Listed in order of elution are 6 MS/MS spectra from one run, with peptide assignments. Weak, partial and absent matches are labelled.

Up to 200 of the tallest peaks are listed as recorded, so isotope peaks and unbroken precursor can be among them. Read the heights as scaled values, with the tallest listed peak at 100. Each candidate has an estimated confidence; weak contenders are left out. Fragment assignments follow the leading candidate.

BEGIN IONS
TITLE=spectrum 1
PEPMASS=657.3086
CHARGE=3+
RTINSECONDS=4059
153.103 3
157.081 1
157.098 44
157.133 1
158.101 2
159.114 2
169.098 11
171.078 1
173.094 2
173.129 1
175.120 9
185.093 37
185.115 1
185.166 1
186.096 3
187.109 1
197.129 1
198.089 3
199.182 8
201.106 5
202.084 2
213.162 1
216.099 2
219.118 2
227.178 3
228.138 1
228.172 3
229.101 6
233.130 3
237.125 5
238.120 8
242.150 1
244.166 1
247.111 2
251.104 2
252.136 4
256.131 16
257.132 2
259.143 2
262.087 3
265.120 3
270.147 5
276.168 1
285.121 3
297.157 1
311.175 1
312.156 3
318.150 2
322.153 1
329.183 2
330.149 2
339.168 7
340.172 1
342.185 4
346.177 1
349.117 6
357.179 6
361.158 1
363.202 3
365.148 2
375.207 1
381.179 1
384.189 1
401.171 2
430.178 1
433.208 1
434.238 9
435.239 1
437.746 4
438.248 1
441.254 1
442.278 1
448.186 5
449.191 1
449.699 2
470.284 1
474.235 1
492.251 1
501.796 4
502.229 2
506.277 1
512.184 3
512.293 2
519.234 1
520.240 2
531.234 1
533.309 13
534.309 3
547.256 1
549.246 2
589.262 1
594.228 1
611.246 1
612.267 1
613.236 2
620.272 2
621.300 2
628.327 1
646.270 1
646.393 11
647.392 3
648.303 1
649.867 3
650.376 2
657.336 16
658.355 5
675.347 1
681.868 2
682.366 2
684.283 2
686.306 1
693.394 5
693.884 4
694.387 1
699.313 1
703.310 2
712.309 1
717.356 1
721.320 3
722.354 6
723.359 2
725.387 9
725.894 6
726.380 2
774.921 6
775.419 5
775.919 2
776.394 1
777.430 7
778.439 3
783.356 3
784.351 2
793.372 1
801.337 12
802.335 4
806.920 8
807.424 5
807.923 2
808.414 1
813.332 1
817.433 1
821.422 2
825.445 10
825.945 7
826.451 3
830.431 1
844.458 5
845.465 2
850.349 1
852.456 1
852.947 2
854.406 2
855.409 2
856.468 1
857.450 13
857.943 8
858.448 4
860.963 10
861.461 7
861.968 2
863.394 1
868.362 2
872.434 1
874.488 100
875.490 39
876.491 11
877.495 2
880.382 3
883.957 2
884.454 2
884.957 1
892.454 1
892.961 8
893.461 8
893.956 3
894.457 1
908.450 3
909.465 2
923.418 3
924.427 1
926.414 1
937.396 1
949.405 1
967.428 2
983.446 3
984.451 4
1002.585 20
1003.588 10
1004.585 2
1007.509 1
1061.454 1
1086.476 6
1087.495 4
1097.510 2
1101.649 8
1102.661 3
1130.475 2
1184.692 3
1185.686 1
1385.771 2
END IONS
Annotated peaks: 175.120 is y1, 322.153 is y2, 401.171 is b7^2, 442.278 is y4-CH4SO, 449.699 is b8^2, 506.277 is y4, 531.234 is b9^2, 621.300 is y5, 658.355 is y6-CH4SO, 686.306 is b6, 722.354 is y6, 723.359 is y6 M+1, 801.337 is b7, 802.335 is b7 M+1, 821.422 is y7, 844.458 is y8-CH4SO, 845.465 is y8-CH4SO M+1, 880.382 is b8-H2O, 908.450 is y8, 1061.454 is b9, 1130.475 is b10-H2O
Shortlist:
* RPASNC(+57.02)DPYSVTDALM(+15.99)R as its M+1 isotope (80%)

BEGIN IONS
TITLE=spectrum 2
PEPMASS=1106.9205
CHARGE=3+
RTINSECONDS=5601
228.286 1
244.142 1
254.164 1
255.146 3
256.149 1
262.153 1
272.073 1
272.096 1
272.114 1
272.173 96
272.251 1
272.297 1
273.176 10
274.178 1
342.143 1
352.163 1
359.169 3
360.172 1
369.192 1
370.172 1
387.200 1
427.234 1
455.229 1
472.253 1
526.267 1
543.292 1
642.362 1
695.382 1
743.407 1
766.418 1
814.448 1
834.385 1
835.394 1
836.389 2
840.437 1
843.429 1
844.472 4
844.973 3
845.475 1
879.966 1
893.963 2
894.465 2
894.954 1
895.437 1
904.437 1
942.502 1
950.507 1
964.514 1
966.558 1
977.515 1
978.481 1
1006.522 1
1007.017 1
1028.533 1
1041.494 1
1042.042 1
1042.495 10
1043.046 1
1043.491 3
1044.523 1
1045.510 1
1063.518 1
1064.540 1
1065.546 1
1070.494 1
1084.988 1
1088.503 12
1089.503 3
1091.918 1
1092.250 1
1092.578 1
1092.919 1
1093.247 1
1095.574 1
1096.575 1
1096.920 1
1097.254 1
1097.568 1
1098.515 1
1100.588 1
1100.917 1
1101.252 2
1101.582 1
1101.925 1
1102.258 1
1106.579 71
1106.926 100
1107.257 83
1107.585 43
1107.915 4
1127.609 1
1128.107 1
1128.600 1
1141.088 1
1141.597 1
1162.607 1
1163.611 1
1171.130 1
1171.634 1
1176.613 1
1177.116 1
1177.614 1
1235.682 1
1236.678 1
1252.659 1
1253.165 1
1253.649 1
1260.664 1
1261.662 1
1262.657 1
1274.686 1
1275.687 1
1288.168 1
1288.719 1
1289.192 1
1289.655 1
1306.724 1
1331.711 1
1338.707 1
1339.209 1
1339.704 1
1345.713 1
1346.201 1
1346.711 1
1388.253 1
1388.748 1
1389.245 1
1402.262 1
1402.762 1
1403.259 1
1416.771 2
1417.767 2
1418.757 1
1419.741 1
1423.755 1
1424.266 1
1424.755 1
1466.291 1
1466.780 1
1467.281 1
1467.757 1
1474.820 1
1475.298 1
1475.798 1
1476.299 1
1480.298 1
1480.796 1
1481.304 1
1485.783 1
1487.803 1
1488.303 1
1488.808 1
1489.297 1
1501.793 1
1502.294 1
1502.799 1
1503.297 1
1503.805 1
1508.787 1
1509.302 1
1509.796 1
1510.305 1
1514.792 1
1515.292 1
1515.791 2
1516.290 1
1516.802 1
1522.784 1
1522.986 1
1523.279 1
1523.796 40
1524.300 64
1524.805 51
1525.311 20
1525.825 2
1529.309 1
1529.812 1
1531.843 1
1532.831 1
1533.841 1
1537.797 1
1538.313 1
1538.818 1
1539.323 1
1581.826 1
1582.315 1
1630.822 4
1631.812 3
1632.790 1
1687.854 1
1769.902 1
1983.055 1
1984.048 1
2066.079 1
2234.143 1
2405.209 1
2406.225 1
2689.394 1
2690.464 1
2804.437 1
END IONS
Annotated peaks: 244.142 is b2, 254.164 is y2-H2O, 255.146 is y2-NH3, 256.149 is y2-NH3 M+1, 272.173 is y2, 273.176 is y2 M+1, 274.178 is y2 M+2, 342.143 is b3-NH3, 359.169 is b3, 360.172 is b3 M+1, 369.192 is y3-H2O, 370.172 is y3-NH3, 387.200 is y3, 455.229 is b4-NH3, 472.253 is b4, 526.267 is b5-NH3, 543.292 is b5, 642.362 is b6, 695.382 is internal-PQLLQD, 743.407 is b7, 766.418 is y15^2, 814.448 is b8, 844.472 is y16^2, 844.973 is y16^2 M+1, 845.475 is y16^2 M+2, 893.963 is b17^2, 894.465 is b17^2 M+1, 950.507 is y18^2, 977.515 is b9, 1006.522 is b20^2, 1007.017 is b20^2 M+1, 1042.042 is b21^2, 1064.540 is b10, 1065.546 is b10 M+1, 1100.588 is p-H2O^3, 1100.917 is p-H2O^3 M+1, 1101.252 is p-H2O^3 M+2, 1101.582 is p-H2O^3 M+3, 1106.579 is p^3, 1127.609 is y22^2, 1128.107 is y22^2 M+1, 1128.600 is y22^2 M+2, 1141.088 is b23^2, 1141.597 is b23^2 M+1, 1162.607 is y23-NH3^2, 1171.130 is y23^2, 1171.634 is y23^2 M+1, 1176.613 is b24^2, 1177.116 is b24^2 M+1, 1177.614 is b24^2 M+2, 1235.682 is y11, 1236.678 is y11 M+1, 1252.659 is y24^2, 1253.165 is y24^2 M+1, 1274.686 is b12, 1275.687 is b12 M+1, 1288.168 is y25^2, 1288.719 is y12-H2O, 1306.724 is y12, 1331.711 is b13, 1338.707 is y26^2, 1339.209 is y26^2 M+1, 1339.704 is y26^2 M+2, 1345.713 is b27^2, 1402.262 is b28^2, 1402.762 is b28^2 M+1, 1403.259 is b28^2 M+2, 1416.771 is y14-H2O, 1417.767 is y14-H2O M+1, 1423.755 is y28^2, 1424.266 is y28^2 M+1, 1466.291 is b29^2, 1480.298 is y29^2, 1480.796 is y29^2 M+1, 1481.304 is y29^2 M+2, 1514.792 is y15-NH3, 1515.292 is b30-NH3^2, 1515.791 is b30-NH3^2 M+1, 1516.290 is b30-NH3^2 M+2, 1516.802 is b30-NH3^2 M+3, 1523.796 is b30^2, 1524.300 is b30^2 M+1, 1524.805 is b30^2 M+2, 1525.311 is b30^2 M+3, 1529.309 is y30-NH3^2, 1529.812 is y30-NH3^2 M+1, 1531.843 is y15, 1537.797 is y30^2, 1630.822 is b16, 1631.812 is b16 M+1, 1769.902 is b17-NH3
Shortlist:
* SRDIAVTAYSPLGSPDRPGAAPTAPQLLQDPR as its M+1 isotope (60%)

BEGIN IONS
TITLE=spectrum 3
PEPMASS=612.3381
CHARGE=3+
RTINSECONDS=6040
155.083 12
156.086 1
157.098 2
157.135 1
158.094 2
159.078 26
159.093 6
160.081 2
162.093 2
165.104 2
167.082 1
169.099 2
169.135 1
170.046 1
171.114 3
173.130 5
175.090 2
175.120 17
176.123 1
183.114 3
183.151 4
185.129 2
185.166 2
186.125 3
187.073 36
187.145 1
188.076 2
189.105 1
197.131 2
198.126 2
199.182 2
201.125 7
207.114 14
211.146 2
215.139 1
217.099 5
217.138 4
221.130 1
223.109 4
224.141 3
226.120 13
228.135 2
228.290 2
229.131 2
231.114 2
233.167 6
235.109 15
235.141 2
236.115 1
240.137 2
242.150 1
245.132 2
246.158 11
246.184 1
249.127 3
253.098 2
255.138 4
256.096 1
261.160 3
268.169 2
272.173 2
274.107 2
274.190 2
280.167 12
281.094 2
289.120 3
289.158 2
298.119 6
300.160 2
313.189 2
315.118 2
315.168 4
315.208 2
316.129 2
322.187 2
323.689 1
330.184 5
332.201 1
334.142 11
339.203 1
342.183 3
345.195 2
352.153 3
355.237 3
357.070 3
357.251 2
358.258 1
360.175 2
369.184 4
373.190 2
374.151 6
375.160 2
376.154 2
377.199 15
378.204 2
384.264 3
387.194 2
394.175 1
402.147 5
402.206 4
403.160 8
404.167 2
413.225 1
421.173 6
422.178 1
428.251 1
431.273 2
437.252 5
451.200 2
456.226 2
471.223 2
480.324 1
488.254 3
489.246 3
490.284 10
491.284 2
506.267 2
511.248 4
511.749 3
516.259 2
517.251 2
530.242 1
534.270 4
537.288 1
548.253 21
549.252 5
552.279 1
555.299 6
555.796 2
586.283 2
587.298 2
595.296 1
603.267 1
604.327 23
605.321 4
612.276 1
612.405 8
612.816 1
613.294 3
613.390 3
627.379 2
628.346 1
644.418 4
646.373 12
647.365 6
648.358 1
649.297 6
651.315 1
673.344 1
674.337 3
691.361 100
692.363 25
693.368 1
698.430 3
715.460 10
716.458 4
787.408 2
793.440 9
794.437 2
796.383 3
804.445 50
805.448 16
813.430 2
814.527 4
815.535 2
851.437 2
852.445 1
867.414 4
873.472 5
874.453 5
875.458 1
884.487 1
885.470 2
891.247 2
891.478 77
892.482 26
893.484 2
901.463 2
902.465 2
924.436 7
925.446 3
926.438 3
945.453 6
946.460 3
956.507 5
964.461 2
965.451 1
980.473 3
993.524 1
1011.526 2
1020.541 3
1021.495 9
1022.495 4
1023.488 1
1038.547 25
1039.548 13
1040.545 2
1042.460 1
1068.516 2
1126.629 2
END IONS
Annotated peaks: 217.099 is y4-H2O^2, 268.169 is b2-NH3, 384.264 is b3, 394.175 is y3, 451.200 is y4, 480.324 is b4-NH3, 511.248 is y10^2, 511.749 is y10^2 M+1, 530.242 is y5-H2O, 548.253 is y5, 549.252 is y5 M+1, 587.298 is y12-H2O^2, 644.418 is b5, 649.297 is y6, 698.430 is b6-NH3, 715.460 is b6, 716.458 is b6 M+1, 796.383 is y7, 814.527 is b7, 815.535 is b7 M+1, 867.414 is y8, 924.436 is y9, 925.446 is y9 M+1, 1021.495 is y10, 1022.495 is y10 M+1
Shortlist:
* K(+57.02)VVLFAVPGAFTPGC(+57.02)SK (35%)

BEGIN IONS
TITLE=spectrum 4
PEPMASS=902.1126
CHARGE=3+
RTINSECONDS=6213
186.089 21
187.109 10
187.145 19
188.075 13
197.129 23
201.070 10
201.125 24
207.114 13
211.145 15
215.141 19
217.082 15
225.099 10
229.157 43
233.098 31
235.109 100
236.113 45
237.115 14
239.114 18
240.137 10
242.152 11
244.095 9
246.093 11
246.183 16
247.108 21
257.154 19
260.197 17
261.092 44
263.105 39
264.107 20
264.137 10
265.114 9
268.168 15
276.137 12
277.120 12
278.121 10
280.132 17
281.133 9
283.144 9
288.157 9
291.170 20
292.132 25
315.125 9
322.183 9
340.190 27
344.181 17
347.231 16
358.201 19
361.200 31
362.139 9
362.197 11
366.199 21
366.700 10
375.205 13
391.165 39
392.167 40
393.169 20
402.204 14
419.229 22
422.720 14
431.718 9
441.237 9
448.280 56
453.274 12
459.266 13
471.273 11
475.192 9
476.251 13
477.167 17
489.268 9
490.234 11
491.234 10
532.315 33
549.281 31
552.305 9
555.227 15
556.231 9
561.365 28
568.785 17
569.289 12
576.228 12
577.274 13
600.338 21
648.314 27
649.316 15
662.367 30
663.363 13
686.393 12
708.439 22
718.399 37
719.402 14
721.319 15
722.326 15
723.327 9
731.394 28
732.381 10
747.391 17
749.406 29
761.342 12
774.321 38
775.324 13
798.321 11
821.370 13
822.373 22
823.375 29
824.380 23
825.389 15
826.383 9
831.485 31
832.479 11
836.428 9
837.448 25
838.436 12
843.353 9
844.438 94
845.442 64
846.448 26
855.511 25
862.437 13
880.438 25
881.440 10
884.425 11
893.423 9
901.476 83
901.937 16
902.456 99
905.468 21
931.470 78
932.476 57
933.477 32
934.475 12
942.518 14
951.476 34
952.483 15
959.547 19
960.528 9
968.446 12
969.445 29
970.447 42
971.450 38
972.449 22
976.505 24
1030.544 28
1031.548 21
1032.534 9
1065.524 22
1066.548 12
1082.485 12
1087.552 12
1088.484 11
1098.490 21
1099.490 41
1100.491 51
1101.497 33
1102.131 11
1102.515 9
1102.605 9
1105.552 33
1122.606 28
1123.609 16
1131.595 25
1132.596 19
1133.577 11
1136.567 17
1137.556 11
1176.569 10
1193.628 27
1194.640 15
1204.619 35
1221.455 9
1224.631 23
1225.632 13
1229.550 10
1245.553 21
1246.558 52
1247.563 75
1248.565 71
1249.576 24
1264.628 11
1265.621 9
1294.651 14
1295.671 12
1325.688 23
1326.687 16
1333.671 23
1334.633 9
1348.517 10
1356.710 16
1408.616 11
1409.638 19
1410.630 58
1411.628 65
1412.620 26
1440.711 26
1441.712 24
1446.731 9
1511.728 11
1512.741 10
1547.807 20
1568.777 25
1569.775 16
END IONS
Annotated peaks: 229.157 is y2-NH3, 239.114 is b2, 244.095 is internal-GAD, 246.183 is y2, 347.231 is y3, 366.199 is b8-H2O^2, 366.700 is b8-H2O^2 M+1, 375.205 is b8^2, 431.718 is b9-H2O^2, 448.280 is y4, 476.251 is b10^2, 549.281 is b6, 561.365 is y5, 568.785 is b12^2, 569.289 is b12^2 M+1, 662.367 is b7, 708.439 is y6, 731.394 is b8-H2O, 749.406 is b8, 855.511 is y7, 862.437 is b9-H2O, 880.438 is b9, 881.440 is b9 M+1, 951.476 is b10, 952.483 is b10 M+1, 1065.524 is b11, 1136.567 is b12, 1176.569 is b13-NH3, 1224.631 is y11, 1225.632 is y11 M+1, 1264.628 is b14, 1265.621 is b14 M+1, 1325.688 is y12, 1326.687 is y12 M+1, 1440.711 is y13, 1441.712 is y13 M+1, 1511.728 is y14, 1512.741 is y14 M+1, 1568.777 is y15, 1569.775 is y15 M+1
Shortlist:
* HTGPGVLSMANAGADTN(-17.03)GSQFFITTVK (45%)
* HTGPGVLSMANAGADTNGSQ(-17.03)FFITTVK (25%)
The peaks do not settle the modification site.

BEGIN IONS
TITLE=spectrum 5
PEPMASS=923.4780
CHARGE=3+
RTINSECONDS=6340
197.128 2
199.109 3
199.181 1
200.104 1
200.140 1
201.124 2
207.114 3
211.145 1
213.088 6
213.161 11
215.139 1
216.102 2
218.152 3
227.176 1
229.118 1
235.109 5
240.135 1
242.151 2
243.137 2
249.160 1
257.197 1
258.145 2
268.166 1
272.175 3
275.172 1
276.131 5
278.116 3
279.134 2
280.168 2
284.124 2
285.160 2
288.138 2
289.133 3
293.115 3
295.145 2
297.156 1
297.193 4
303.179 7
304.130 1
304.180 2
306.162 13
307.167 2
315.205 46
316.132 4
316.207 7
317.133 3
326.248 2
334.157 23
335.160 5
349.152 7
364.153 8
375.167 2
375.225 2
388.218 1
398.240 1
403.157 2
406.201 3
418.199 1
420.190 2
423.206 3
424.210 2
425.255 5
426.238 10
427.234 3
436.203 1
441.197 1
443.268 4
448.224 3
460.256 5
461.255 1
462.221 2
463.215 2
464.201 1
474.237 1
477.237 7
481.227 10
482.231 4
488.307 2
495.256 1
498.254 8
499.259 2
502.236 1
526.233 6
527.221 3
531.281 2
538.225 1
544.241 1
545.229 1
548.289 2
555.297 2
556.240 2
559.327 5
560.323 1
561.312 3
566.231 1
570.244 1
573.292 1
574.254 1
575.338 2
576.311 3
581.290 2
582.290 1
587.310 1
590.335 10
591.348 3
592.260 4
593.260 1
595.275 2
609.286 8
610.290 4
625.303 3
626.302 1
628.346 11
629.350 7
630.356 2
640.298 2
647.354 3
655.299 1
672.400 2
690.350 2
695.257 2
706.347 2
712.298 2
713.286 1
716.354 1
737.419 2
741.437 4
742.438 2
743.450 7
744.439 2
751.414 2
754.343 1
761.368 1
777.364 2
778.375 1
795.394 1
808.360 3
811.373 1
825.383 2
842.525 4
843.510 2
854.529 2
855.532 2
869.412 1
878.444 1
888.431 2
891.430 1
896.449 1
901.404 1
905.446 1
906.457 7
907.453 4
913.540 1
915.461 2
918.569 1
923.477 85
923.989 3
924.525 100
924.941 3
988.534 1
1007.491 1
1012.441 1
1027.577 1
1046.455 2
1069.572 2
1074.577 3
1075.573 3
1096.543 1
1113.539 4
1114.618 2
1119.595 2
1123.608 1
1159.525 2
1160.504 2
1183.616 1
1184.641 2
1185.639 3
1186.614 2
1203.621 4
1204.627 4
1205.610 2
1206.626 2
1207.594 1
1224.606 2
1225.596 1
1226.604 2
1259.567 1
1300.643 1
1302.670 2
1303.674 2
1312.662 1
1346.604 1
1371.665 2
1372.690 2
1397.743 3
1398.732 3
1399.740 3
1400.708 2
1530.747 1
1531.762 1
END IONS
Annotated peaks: 213.161 is b2, 258.145 is y2-NH3, 275.172 is y2, 280.168 is y6^2, 326.248 is b3, 460.256 is y5, 461.255 is y5 M+1, 498.254 is b9^2, 559.327 is y6, 672.400 is y7, 743.450 is y8, 842.525 is y9, 878.444 is y18-H2O^2, 891.430 is b8-NH3, 913.540 is y10, 923.477 is p^3, 1027.577 is y11, 1096.543 is b10, 1114.618 is y12, 1183.616 is b23^2, 1185.639 is y13, 1203.621 is b24-NH3^2, 1207.594 is b11-NH3, 1224.606 is b11, 1302.670 is b26-H2O^2, 1371.665 is b12, 1397.743 is y15
Shortlist:
* VIIWGN(+0.98)HSSTQFPDASNAVAIVGGAQK (75%)
* VIIWGNHSSTQ(+0.98)FPDASNAVAIVGGAQK (10%)
The peaks do not settle the modification site.

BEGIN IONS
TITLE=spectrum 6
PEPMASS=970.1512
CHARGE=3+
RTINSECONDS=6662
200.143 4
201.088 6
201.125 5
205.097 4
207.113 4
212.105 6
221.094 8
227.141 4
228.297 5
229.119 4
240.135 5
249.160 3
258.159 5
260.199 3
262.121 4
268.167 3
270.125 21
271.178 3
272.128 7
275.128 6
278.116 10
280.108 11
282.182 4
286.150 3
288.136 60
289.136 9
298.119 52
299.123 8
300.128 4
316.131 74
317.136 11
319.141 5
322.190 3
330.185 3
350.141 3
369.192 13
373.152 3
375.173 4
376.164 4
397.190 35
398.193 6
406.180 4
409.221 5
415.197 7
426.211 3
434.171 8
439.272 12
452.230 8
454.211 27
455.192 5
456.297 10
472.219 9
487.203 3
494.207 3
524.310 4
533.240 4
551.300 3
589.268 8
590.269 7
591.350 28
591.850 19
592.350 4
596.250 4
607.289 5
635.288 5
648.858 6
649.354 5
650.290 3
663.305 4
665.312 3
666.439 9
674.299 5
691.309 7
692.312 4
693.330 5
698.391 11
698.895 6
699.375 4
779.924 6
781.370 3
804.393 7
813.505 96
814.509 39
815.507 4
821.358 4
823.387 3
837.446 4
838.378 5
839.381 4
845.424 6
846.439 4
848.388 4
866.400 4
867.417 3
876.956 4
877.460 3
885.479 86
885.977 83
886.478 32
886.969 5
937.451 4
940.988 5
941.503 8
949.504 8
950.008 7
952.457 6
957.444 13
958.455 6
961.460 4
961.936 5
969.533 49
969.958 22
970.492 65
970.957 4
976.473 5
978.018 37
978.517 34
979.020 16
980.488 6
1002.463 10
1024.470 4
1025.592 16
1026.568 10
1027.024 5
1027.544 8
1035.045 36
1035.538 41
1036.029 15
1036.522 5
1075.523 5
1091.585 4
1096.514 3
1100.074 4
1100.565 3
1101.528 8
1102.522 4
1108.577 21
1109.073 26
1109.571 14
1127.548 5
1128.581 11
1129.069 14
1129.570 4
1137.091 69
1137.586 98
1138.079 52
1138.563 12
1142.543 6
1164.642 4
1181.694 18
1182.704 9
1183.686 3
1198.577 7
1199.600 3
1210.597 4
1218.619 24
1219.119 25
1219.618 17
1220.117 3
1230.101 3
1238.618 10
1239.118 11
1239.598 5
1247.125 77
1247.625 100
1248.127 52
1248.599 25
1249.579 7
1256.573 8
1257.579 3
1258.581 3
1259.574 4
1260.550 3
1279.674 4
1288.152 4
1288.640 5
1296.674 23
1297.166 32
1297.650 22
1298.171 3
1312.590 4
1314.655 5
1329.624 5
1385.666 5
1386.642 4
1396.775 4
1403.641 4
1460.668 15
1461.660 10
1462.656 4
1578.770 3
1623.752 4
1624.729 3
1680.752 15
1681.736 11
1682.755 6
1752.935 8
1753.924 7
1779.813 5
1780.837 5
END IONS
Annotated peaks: 205.097 is internal-GF, 212.105 is internal-PN, 221.094 is internal-GY, 262.121 is internal-FN, 271.178 is y2-NH3, 278.116 is internal-NY, 282.182 is internal-LPA, 288.136 is a2, 298.119 is b2-H2O, 299.123 is b2-H2O M+1, 316.131 is b2, 317.136 is b2 M+1, 319.141 is internal-GFN, 369.192 is internal-DRP, 375.173 is internal-PNY, 376.164 is internal-GFNG, 397.190 is b3-H2O, 398.193 is b3-H2O M+1, 415.197 is b3, 439.272 is y4-NH3, 454.211 is b4-H2O, 456.297 is y4, 472.219 is b4, 589.268 is internal-PNYVD, 590.269 is internal-PNYVD M+1, 591.350 is y10^2, 591.850 is y10^2 M+1, 592.350 is y10^2 M+2, 607.289 is a5, 635.288 is b5, 648.858 is y11^2, 649.354 is y11^2 M+1, 666.439 is y6, 674.299 is b6-H2O, 698.391 is y12^2, 698.895 is y12^2 M+1, 779.924 is y13^2, 813.505 is y7, 814.509 is y7 M+1, 815.507 is y7 M+2, 821.358 is b7-H2O, 876.956 is y15-NH3^2, 877.460 is y15-NH3^2 M+1, 885.479 is y15^2, 885.977 is y15^2 M+1, 886.478 is y15^2 M+2, 940.988 is y16-NH3^2, 949.504 is y16^2, 950.008 is y16^2 M+1, 978.018 is y17^2, 978.517 is y17^2 M+1, 979.020 is y17^2 M+2, 1025.592 is y9, 1035.045 is y18^2, 1035.538 is y18^2 M+1, 1100.074 is y19-NH3^2, 1108.577 is y19^2, 1109.073 is y19^2 M+1, 1109.571 is y19^2 M+2, 1128.581 is y20-NH3^2, 1137.091 is y20^2, 1137.586 is y20^2 M+1, 1138.079 is y20^2 M+2, 1164.642 is y10-NH3, 1181.694 is y10, 1182.704 is y10 M+1, 1218.619 is y21^2, 1219.119 is y21^2 M+1, 1219.618 is y21^2 M+2, 1220.117 is y21^2 M+3, 1238.618 is y22-NH3^2, 1239.118 is y22-NH3^2 M+1, 1247.125 is y22^2, 1247.625 is y22^2 M+1, 1248.127 is y22^2 M+2, 1279.674 is y11-NH3, 1288.152 is y23-NH3^2, 1296.674 is y23^2, 1297.166 is y23^2 M+1, 1752.935 is y15-NH3, 1753.924 is y15-NH3 M+1
Shortlist:
* EWVGYGFNGQPNYVDRPDFPLPAIR as its M+1 isotope (99%)
PTMs: none
Intensity explained: 69%
Protein's organism: Bombyx mori

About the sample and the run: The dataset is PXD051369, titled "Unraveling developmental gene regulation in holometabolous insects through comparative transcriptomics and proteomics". The sample material stems from Bombyx mori. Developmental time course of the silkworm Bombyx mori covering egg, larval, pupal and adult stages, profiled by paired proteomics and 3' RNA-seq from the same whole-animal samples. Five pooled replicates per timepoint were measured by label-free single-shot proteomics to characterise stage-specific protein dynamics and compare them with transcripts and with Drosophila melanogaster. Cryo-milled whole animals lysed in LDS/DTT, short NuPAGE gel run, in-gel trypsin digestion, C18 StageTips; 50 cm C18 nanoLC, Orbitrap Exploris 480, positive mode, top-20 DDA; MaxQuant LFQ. Enzymatic digestion was performed using trypsin. The mass spectrometer used was Orbitrap Exploris 480, with HCD as the fragmentation method.